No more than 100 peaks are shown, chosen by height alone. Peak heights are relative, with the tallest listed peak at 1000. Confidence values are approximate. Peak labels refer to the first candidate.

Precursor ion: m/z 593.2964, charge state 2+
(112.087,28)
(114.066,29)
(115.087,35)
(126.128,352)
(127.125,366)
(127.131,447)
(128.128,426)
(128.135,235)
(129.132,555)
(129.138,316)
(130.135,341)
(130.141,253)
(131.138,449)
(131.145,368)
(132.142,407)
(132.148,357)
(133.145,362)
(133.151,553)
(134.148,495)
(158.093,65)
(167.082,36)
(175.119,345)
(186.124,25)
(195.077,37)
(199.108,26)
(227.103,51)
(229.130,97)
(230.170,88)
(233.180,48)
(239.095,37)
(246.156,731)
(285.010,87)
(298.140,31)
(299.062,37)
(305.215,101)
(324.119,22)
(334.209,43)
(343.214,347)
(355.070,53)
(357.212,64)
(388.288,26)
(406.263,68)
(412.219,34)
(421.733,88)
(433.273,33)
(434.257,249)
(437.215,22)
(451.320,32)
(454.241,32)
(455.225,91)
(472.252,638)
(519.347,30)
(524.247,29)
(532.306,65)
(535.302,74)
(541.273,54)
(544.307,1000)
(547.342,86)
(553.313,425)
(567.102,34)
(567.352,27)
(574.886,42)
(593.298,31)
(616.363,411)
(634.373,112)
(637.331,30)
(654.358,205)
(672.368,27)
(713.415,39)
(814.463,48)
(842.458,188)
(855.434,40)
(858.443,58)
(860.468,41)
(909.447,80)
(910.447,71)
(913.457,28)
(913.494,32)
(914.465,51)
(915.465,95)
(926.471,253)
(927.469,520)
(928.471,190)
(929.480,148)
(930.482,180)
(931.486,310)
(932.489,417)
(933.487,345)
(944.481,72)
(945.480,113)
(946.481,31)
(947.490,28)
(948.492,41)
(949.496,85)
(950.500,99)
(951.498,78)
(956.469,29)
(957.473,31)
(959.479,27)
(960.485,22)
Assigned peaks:
| m/z | ion |
|---|---|
| 112.087 | imm R-NH3 |
| 126.128 | tag reporter |
| 127.125 | tag reporter |
| 127.131 | tag reporter |
| 128.128 | tag reporter |
| 128.135 | tag reporter |
| 129.132 | tag reporter |
| 129.138 | tag reporter |
| 130.135 | tag reporter |
| 130.141 | tag reporter |
| 131.138 | tag reporter |
| 131.145 | tag reporter |
| 132.142 | tag reporter |
| 132.148 | tag reporter |
| 133.145 | tag reporter |
| 133.151 | tag reporter |
| 134.148 | tag reporter |
| 158.093 | y1-NH3 |
| 175.119 | y1 |
| 199.108 | int PE-CO |
| 227.103 | int PE |
| 229.130 | y2-NH3 |
| 246.156 | y2 |
| 298.140 | int PEA |
| 305.215 | cleaved tag |
| 406.263 | a1 |
| 434.257 | b1 |
| 454.241 | y4-H2O |
| 455.225 | y4-NH3 |
| 472.252 | y4 |
| 519.347 | a2 |
| 541.273 | y5-H3PO4 |
| 544.307 | precursor-H3PO4²⁺ |
| 547.342 | b2 |
| 593.298 | precursor²⁺ |
| 616.363 | b3-H3PO4 |
| 654.358 | y6-H3PO4 |
| 713.415 | b4-H3PO4 |
| 842.458 | b5-H3PO4 |
| 913.494 | b6-H3PO4 |
Hits:
#1 [TMTpro]-ELS[Phospho]PEAR - 99%
Modifications: a TMTpro tag on the N-terminus and phosphorylation on S3 | Formula: C41[13C]7H82N11[15N]2O19P | Error: +1.6 ppm | Backbone bonds with an ion: 5 of 6 | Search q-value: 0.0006 | From protein: Coiled-coil domain-containing protein 167 (CCDC167, Q9P0B6) | Protein positions: 40-46 | Protein's organism: Homo sapiens | Precursor neutral mass: 1184.578 Da | Residues whose order the peaks leave open: P4-E5

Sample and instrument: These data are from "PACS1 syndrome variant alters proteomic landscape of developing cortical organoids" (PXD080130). Species: Homo sapiens. Sample conditions: material: cortical organoids. Proteolysis was carried out with trypsin. The instrument was Orbitrap Fusion Lumos, and the fragmentation method was HCD.